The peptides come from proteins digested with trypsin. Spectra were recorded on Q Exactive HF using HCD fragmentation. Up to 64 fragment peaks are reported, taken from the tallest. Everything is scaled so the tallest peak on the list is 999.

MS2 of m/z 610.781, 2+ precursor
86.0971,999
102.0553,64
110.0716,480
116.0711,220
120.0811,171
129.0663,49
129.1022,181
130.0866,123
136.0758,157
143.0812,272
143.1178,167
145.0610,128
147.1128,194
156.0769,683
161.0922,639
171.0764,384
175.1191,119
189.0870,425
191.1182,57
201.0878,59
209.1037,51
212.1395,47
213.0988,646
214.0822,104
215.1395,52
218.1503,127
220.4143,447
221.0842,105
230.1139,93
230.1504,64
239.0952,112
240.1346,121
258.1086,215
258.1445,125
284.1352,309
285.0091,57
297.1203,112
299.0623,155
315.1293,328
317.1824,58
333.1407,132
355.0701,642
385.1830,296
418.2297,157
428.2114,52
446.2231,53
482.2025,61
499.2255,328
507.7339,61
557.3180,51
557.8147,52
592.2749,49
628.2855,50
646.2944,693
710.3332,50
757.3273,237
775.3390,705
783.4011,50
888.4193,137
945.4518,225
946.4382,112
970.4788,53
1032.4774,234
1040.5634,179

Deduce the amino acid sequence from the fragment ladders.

Neutral precursor mass: 1219.547 Da, from m/z 610.781 at charge 2+.

For the y series, read from the C-terminus and start from water plus a proton (19.018):
y1 156.0769: +137.0591 = H
y2 213.0988: +57.0219 = G
y3 284.1352: +71.0364 = A
y4 385.1830: +101.0478 = T
y5 499.2255: +114.0425 = N
y6 646.2944: +147.0689 = F
y7 775.3390: +129.0446 = E
y8 888.4193: +113.0803 = L/I
y10 1032.4774: +144.0581 = a gap that may be G + S (this step gives no order)
MH+ - last y ion: 188.08 = a gap that may be G + M, or S + T (this step gives no order)

b ions read from the N-terminal end; the starting point is a proton (1.007):
b2 189.0870: +188.0797 = a gap that may be G + M, or S + T (this step gives no order)
b4 333.1407: +144.0537 = a gap that may be G + S (this step gives no order)
b5 446.2231: +113.0824 = L/I

What the steps support is [gap 188.0797][gap 144.0537]LEFNTAGH; they leave the rest open. Each L may be isoleucine.

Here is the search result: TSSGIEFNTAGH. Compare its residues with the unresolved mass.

- TS: calculated 188.080, observed 188.0797
- SG: calculated 144.053, observed 144.0537
Peptide mass: 1219.547 Da (calculated).

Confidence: 99%
Annotation: 156.0769: y1; 213.0988: y2; 284.1352: y3; 385.1830: y4; 499.2255: y5; 646.2944: y6; 775.3390: y7; 888.4193: y8; 1032.4774: y10; 189.0870: b2; 333.1407: b4; 446.2231: b5; 482.2025: y5-NH3; 628.2855: y6-H2O; 757.3273: y7-H2O; 507.7339: y10-H2O 2+; 171.0764: b2-H2O; 258.1086: b3-H2O; 315.1293: b4-H2O; 428.2114: b5-H2O; 161.0922: a2; 418.2297: a5; 129.0663: int AG; 145.0610: int SG; 230.1139: int TAG; 240.1346: int SGI-H2O; 258.1445: int SGI; 86.0971: imm. L/I; 102.0553: imm. E; 110.0716: imm. H; 120.0811: imm. F